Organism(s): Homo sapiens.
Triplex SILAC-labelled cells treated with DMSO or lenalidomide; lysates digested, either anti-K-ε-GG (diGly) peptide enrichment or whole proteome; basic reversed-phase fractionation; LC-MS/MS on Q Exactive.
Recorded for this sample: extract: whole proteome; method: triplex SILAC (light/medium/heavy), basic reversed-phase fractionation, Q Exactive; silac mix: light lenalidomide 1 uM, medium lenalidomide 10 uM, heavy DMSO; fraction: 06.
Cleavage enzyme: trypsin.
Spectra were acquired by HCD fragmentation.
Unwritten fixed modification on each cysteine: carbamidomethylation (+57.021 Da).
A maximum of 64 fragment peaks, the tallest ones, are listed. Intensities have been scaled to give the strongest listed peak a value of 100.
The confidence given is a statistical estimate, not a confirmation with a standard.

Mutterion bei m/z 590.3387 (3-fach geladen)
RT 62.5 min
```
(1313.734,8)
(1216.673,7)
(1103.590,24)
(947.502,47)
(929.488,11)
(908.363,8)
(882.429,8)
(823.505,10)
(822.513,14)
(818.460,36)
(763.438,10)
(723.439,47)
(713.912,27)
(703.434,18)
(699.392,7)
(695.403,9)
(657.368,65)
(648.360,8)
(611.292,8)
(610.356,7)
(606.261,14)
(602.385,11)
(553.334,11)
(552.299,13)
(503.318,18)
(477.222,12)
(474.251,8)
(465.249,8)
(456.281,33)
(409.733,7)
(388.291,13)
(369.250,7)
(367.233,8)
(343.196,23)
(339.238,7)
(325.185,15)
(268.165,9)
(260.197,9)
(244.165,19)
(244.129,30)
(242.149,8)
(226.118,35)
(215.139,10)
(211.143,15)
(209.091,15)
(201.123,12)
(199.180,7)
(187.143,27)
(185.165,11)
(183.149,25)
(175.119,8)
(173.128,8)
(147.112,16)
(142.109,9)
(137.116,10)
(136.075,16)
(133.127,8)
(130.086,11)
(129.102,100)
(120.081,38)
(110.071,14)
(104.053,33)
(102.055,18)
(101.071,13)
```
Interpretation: DKVLPLGVEDTVDKLK - 99%
Modifications: none; Elemental formula: C79H137N19O26; Calculated mass: 1767.9982 Da; Share of listed intensity explained: 70%; Backbone bonds with an ion: 14 of 15; Taxon: Homo sapiens; Observed mass: 1767.994 Da; Order not shown by the fragments: D1-K2
Peak annotations: [(147.112, "y_1"), (260.197, "y_2"), (388.291, "y_3"), (503.318, "y_4"), (602.385, "y_5"), (703.434, "y_6"), (818.460, "y_7"), (409.733, "y_7^2"), (947.502, "y_8"), (474.251, "y_8^2"), (1103.590, "y_10"), (552.299, "y_10^2"), (1216.673, "y_11"), (1313.734, "y_12"), (657.368, "y_12^2"), (713.912, "y_13^2"), (763.438, "y_14^2"), (244.129, "b_2"), (343.196, "b_3"), (456.281, "b_4"), (553.334, "b_5"), (723.439, "b_7"), (822.513, "b_8"), (129.102, "y_1-H2O"), (130.086, "y_1-NH3"), (929.488, "y_8-H2O"), (465.249, "y_8-H2O^2"), (648.360, "y_12-H2O^2"), (226.118, "b_2-H2O"), (325.185, "b_3-H2O"), (268.165, "b_5-H2O^2"), (173.128, "internal TV-CO"), (183.149, "internal LP-CO"), (201.123, "internal TV"), (211.143, "internal LP"), (367.233, "internal PLGV"), (102.055, "immonium E")]